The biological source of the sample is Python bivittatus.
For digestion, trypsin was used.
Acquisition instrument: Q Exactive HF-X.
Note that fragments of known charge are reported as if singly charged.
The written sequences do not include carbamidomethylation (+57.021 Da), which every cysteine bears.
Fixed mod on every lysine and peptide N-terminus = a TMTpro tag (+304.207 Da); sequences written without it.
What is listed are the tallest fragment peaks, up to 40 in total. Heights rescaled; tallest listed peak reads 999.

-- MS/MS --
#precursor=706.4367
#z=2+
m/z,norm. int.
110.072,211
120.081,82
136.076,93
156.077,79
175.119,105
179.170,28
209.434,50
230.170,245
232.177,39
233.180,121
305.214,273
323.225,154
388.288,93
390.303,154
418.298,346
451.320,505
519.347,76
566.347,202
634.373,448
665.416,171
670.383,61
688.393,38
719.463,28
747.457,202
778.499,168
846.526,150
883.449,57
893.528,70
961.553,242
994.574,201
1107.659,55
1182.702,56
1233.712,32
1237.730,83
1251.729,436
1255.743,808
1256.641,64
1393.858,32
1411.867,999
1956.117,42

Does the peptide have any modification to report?
None.

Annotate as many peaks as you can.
{"451.320": "y1", "566.347": "y2", "665.416": "y3", "778.499": "y4", "893.528": "y5", "994.574": "y6", "418.298": "b1", "519.347": "b2", "634.373": "b3", "747.457": "b4", "846.526": "b5", "961.553": "b6", "390.303": "a1", "719.463": "a4", "1411.867": "p", "305.214": "cleaved tag"}

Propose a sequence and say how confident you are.
  ITDIVDK: very high

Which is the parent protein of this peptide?
Methyltransferase DDB_G0268948 (LOC103066324, A0A9F2R9H0), residues 196 to 202.

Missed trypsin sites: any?
No, none.